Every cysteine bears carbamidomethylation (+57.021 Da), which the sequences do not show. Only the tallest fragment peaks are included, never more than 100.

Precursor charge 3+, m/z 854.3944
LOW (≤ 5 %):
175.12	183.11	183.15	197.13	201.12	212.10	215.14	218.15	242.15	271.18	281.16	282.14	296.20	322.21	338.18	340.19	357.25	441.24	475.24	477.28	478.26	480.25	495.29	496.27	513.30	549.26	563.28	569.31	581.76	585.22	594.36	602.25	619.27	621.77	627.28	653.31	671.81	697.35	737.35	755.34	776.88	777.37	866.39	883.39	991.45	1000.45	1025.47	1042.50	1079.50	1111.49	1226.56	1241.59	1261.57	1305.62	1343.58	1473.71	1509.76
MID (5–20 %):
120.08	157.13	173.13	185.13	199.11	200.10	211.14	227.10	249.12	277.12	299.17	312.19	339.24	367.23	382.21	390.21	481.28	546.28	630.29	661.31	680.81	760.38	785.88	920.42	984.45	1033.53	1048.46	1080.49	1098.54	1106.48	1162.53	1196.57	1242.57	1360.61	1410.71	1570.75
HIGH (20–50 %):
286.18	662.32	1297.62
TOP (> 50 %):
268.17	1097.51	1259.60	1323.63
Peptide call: FEIDNDSGLPLTPNQCVDAHYR
Certainty: almost certain
Chemical formula: C110H165N31O38S
Calculated mass: 2560.1653 Da
Mass error: -1.5 ppm
Matched intensity: 19%
Bond coverage: 15 of 21
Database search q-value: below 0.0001
Measured neutral mass: 2560.161 Da
Stretches of unproven order: F1-E2, D4-N5, D6-L9, Q15-C16
Annotated peaks: [(120.08, "imm(F)"), (175.12, "y1"), (249.12, "a2"), (277.12, "b2"), (338.18, "y2"), (390.21, "b3"), (475.24, "y3"), (546.28, "y4"), (581.76, "y9(2+)"), (602.25, "b5-17"), (619.27, "b5"), (621.77, "y10-17(2+)"), (630.29, "y10(2+)"), (661.31, "y5"), (671.81, "y11-18(2+)"), (680.81, "y11(2+)"), (737.35, "y12(2+)"), (760.38, "y6"), (776.88, "y13-18(2+)"), (777.37, "y13-17(2+)"), (785.88, "y13(2+)"), (991.45, "b9"), (1048.46, "y8"), (1162.53, "y9"), (1343.58, "y11-17"), (1360.61, "y11"), (1473.71, "y12"), (1570.75, "y13")]
Probably co-isolated: ALTVPELTQQM[Oxidation]FDAK, charge 2, m/z 854.43; its peaks: b2 185.13, y2 218.15, b3 286.18, y4 480.25, y5 627.28, y6 755.34, y8 984.45, y11 1323.63

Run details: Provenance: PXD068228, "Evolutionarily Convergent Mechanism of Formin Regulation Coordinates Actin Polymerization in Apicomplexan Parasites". The sample comes from Toxoplasma gondii ME49. Sample details: strain: ME49; extract: in-gel tryptic digest. The peptides result from digestion with trypsin. Instrument: Orbitrap Eclipse.